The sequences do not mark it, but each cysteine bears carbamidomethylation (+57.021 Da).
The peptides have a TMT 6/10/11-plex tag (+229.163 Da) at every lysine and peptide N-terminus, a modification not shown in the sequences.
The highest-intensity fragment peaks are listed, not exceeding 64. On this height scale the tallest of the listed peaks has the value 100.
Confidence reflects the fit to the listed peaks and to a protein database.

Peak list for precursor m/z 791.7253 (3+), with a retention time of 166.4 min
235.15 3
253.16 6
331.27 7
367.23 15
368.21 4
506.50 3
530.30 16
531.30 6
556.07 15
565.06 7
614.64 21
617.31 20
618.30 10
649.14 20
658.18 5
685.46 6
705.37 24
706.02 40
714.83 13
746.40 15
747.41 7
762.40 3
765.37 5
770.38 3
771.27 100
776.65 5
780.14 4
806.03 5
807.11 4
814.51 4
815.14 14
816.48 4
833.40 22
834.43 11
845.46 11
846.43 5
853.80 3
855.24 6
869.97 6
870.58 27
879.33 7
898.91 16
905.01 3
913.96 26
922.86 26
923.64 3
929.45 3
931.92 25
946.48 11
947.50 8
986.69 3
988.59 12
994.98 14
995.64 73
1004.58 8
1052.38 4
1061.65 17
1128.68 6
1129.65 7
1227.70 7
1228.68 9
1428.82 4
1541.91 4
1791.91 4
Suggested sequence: TPEQCPSVVSLLSESYNPH
Posterior probability: 99%
Lower-ranked matches: -
Mods: only the fixed ones; Elemental formula: C100[13C]4H162N25[15N]O35S; Precursor mass error: +0.8 ppm; Explained intensity: 56%; Bond coverage: 13 of 18; Protein match: 26S proteasome non-ATPase regulatory subunit 1 (PSMD1, Q99460); Protein positions: 629-647; Species: Homo sapiens; Observed mass: 2372.154 Da
Fragment ions: 253.16 is y2 +PH, 367.23 is y3 +N, 530.30 is y4 +Y, 617.31 is y5 +S, 746.40 is y6 +E, 833.40 is y7 +S, 946.48 is y8 +L, 331.27 is b1 +T, 685.46 is b4 +PEQ, 845.46 is b5 +C, 1128.68 is b8 +PSV, 1227.70 is b9 +V, 658.18 is b10^2 +S, 714.83 is b11^2 +L, 771.27 is b12^2 +L, 814.51 is b13^2 +S, 922.86 is b15^2 +ES, 235.15 is y2-H2O, 929.45 is y8-NH3, 1129.65 is y10-NH3, 1228.68 is y11-NH3, 649.14 is b10-H2O^2, 705.37 is b11-H2O^2, 869.97 is b14-H2O^2, 994.98 is b16-H2O^2, 614.64 is b9^2 or y11-H2O^2, 368.21 is y3 13C, 531.30 is y4 13C, 618.30 is y5 13C, 747.41 is y6 13C, 834.43 is y7 13C, 846.43 is b5 13C, 947.50 is y8 13C

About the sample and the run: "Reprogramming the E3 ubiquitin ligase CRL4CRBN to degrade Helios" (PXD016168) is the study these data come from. The sample was sourced from Homo sapiens. Conditions of this sample: run type: fraction series; strain: Jurkat; material: cells; health: T-cell acute lymphoblastic leukemia cell line; time: 4 hours; tmt channels: vehicle (DMSO) x3, ALV1 1 µM, ALV2 1 µM; fraction: 20. Digestion: trypsin. Data were collected with CID fragmentation on Orbitrap Fusion Lumos. Expect fragment mass errors of up to 0.5 m/z.